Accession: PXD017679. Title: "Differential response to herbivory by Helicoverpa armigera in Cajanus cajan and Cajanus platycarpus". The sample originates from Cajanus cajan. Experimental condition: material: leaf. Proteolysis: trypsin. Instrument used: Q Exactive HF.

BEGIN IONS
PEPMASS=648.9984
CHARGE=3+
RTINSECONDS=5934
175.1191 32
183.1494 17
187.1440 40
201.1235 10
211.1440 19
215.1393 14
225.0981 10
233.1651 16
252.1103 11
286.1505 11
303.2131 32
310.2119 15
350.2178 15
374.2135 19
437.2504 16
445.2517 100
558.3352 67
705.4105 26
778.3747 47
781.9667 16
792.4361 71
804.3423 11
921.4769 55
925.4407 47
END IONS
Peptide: IVHSPDEFVESFLAAQR
Chance of being right: 0.99
Other possibilities: none
Modifications: none; Molecular formula: C88H133N23O27; Precursor mass error: -0.4 ppm; Bonds covered: 11 of 16; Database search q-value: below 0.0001; Organism: Cajanus cajan; Residues whose order the peaks leave open: I1-H3, P5-E7, A15-Q16
Annotated peaks: 175.12 is y(1), 225.10 is int. HS, 286.15 is y(2)-NH3, 350.22 is b(3), 374.21 is y(3), 437.25 is b(4), 445.25 is y(4), 558.34 is y(5), 705.41 is y(6), 778.37 is b(7), 792.44 is y(7), 921.48 is y(8), 925.44 is b(8)